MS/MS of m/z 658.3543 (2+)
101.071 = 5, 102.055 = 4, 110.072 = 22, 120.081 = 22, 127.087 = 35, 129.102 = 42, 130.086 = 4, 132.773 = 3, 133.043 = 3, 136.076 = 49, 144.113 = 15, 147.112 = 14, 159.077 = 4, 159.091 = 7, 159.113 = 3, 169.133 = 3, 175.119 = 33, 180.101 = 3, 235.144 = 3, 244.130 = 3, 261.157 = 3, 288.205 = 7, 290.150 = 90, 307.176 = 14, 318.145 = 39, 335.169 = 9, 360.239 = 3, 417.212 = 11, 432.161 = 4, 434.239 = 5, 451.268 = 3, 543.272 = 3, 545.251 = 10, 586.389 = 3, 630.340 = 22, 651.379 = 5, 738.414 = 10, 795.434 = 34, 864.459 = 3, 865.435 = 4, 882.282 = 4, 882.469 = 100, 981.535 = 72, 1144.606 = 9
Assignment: K[+43.0058]YVSGSSLYIR
Reliability: leaning, 80%
Other possibilities: [+43.0058]-KYVSGSSLYIR (doubtful, 5%); other (doubtful, 15%)
Localization is not certain.
Precursor neutral mass: 1314.694 Da
Ions assigned (top candidate):
- 136.076: immonium Y
- 144.113: a1
- 175.119: y1
- 244.130: internal-VSG
- 288.205: y2
- 307.176: a2
- 318.145: b2-NH3
- 335.169: b2
- 417.212: b3-NH3
- 434.239: b3
- 451.268: y3
- 651.379: y5
- 738.414: y6
- 795.434: y7
- 864.459: y8-H2O
- 865.435: b8
- 882.469: y8
- 981.535: y9
- 1144.606: y10

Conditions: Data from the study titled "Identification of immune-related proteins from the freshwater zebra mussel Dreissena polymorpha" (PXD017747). This one is from Dreissena polymorpha. Peptides were generated by digestion with trypsin. Acquisition was done on Q Exactive HF.